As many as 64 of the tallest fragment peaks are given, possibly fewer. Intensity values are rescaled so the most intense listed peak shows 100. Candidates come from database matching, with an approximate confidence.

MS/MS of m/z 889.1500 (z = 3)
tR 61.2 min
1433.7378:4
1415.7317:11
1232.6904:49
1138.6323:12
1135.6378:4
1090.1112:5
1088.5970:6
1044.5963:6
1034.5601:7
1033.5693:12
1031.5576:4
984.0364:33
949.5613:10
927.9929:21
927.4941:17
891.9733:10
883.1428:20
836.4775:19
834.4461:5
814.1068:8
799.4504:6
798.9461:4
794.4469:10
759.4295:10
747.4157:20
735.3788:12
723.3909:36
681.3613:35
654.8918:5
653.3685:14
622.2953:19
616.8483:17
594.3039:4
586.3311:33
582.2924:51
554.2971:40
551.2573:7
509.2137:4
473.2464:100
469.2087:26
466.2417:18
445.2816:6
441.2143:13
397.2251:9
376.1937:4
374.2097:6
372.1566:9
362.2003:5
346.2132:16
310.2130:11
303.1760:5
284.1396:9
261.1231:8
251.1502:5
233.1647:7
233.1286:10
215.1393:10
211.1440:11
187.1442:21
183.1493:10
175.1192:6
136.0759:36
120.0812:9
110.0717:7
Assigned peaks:
imm. H	110.07
imm. Y	136.08
y1	175.12
int PL-CO	183.15
int PL	211.14
int PY-CO	233.13
int LH	251.15
int PY	261.12
int PW	284.14
int PLV	310.21
y7 2+	362.20
b3-H2O	372.16
int YPL	374.21
y4	376.19
int IPW	397.23
b4-H2O	469.21
y5	473.25
b5-H2O	582.29
y6	586.33
y11 2+	616.85
b6-H2O	681.36
y7	723.39
y21 3+	759.43
b7-H2O	794.45
y14 2+	798.95
y14 2+ iso1	799.45
y8	836.48
prec-H2O 3+	883.14
y16 2+	891.97
y17 2+	927.49
y17 2+ iso1	927.99
y9	949.56
y18 2+	984.04
b18-H2O 2+	1031.56
y19 2+	1033.57
y20 2+	1090.11
y10	1135.64
y21 2+	1138.63
y11	1232.69
b13-H2O	1415.73
b13	1433.74
Putative peptide: EPYPLVIAGEHNIPWLLHLPGSGR
Confidence: 99%
Alternatives: nothing close
Molecular formula: C125H189N33O32
Error: +3.9 ppm
Backbone bonds with an ion: 16 of 23
Source protein: Gamma-glutamylaminecyclotransferase (GGACT, Q9BVM4)
Species: Homo sapiens

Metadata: Biological source: Homo sapiens. Acquired with HCD fragmentation.